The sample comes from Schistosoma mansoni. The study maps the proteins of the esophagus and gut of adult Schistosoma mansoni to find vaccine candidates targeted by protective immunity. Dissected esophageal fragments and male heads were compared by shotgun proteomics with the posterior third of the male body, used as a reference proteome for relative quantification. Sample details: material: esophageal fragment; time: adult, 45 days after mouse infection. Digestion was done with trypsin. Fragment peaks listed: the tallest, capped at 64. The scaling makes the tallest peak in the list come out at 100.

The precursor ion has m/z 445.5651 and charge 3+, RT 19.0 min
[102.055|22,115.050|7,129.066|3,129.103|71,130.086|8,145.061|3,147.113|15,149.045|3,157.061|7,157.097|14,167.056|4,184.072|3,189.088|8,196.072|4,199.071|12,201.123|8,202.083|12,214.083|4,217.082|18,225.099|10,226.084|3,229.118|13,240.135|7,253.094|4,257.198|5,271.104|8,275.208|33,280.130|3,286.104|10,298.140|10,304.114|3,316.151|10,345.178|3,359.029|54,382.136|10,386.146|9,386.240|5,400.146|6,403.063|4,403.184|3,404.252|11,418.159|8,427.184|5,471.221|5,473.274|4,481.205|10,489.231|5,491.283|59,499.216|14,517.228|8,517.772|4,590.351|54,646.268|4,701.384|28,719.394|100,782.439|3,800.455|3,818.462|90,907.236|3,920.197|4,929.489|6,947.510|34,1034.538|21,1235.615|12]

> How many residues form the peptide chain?
Residue count: 13.

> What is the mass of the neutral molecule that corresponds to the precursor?
Applying (m/z − 1.00728) × 3 yields 1333.673 Da.

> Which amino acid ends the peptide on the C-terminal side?
It is lysine (K).

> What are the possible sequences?
VGGSSEVEVSEKK (firm)

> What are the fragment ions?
{"E immonium": 102.055, "internal GG": 115.050, "a(2)": 129.103, "y(1)-NH3": 130.086, "internal GS": 145.061, "y(1)": 147.113, "b(2)": 157.097, "internal GGS-H2O": 184.072, "internal SE-CO": 189.088, "internal SE-H2O": 199.071, "internal EV-CO": 201.123, "internal GGS": 202.083, "internal SE": 217.082, "internal EV": 229.118, "y(2)-H2O": 257.198, "y(2)": 275.208, "internal SSE-H2O": 286.104, "internal SEV-H2O": 298.140, "internal SSE": 304.114, "internal SEV": 316.151, "internal SEK": 345.178, "y(3)-H2O": 386.240, "internal SSEV": 403.184, "y(3)": 404.252, "y(4)-H2O": 473.274, "a(6)": 489.231, "y(4)": 491.283, "b(6)-H2O": 499.216, "b(6)": 517.228, "y(9)++": 517.772, "y(5)": 590.351, "y(6)-H2O": 701.384, "y(6)": 719.394, "y(7)-H2O": 800.455, "y(7)": 818.462, "y(8)-H2O": 929.489, "y(8)": 947.510, "y(9)": 1034.538, "y(12)": 1235.615}

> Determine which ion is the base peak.
m/z 719.394 is y(6): the last 6 residues (EVSEKK), charge 1+.

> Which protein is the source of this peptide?
Heat shock protein HSP60, putative (A0A3Q0KC41), residues 404 to 416.

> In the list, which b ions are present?
b2 and b6.

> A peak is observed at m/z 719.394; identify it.
The m/z 719.394 peak is y(6), meaning the last 6 residues (EVSEKK), charge 1+.